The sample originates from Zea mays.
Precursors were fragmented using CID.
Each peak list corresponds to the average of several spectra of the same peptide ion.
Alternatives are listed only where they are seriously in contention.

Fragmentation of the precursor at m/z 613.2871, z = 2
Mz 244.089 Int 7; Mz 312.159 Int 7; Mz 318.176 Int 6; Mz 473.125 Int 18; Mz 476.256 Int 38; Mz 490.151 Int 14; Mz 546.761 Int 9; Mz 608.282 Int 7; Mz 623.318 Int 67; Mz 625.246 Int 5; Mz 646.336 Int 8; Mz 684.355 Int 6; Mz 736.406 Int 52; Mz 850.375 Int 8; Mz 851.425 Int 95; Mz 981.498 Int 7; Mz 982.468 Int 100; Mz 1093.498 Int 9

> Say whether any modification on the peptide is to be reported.
None.

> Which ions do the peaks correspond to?
y4 (476.256), y5 (623.318), y5++ (312.159), y6 (736.406), y7 (851.425), y8 (982.468), b2 (244.089), b4 (490.151), y9-NH3 (1093.498), y9-H2O++ (546.761), b4-NH3 (473.125)

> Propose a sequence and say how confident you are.
#1 DQMDLFFGPR	0.99